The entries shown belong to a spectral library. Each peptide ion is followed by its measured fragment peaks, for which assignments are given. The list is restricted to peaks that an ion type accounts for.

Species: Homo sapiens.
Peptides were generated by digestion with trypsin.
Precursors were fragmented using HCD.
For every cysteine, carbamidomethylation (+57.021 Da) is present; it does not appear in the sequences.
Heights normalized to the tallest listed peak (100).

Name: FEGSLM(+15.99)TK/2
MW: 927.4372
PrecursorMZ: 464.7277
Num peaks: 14
120.082 100 F immonium
129.104 22 y1-H2O
130.088 7 y1-NH3
147.114 11 y1
249.126 55 a2
277.121 18 b2
395.202 8 y3
588.340 31 y6-CH4SO
595.320 5 y5
634.331 6 y6-H2O
652.340 59 y6
717.387 10 y7-CH4SO
763.367 6 y7-H2O
781.383 15 y7
Estimated confidence: secure

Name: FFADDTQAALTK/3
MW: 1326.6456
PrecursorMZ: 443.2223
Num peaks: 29
101.071 13 Q immonium
120.081 100 F immonium
129.103 25 y1-H2O
130.087 12 y1-NH3
143.082 5 internal AA
147.113 26 y1
157.134 5 internal AL-CO
185.129 6 internal AL
187.072 6 internal AD
187.144 6 internal LT-CO
191.118 7 internal FA-CO
215.139 6 internal LT
219.113 6 internal FA
230.150 10 y2-H2O
248.161 38 y2
256.166 5 internal AAL
267.149 48 a2
295.144 30 b2
302.098 5 internal ADD
334.140 5 internal FAD
361.244 18 y3
366.181 9 b3
432.283 22 y4
449.168 6 internal FADD
481.208 10 b4
503.319 39 y5
596.236 10 b5
614.351 18 y6-NH3
631.378 7 y6
Estimated confidence: secure

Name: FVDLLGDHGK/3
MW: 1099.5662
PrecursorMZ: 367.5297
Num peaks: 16
110.071 11 H immonium
120.081 100 F immonium
129.102 14 y1-H2O
130.087 8 y1-NH3
147.113 13 y1
187.107 3 y2-NH3
201.124 47 internal DL-CO
204.133 3 y2
219.149 37 a2
229.118 13 internal DL
310.113 9 internal GDH
341.193 15 y3
362.172 4 b3
513.240 22 y5
626.327 25 y6
739.401 3 y7
Estimated confidence: secure

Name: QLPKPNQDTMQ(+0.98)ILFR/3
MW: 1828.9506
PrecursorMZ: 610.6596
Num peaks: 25
175.119 3 y1
214.156 30 a2
224.140 8 b2-H2O
225.124 4 b2-NH3
226.156 8 internal PK
242.150 15 b2
322.188 9 y2
435.272 13 y3
452.735 3 b8-NH3²⁺
503.255 7 b9-NH3²⁺
548.357 16 y4
604.656 77 prec-H2O³⁺
604.990 100 prec-NH3³⁺
677.401 23 y5
682.338 14 y11²⁺
786.403 7 y13-NH3²⁺
794.914 58 y13²⁺
795.414 79 y13²⁺ M+1
808.438 13 y6
909.482 8 y7
1005.502 4 b9-NH3
1006.503 4 y8-H2O
1024.519 5 y8
1363.668 5 y11
1364.674 6 y11 M+1
Estimated confidence: secure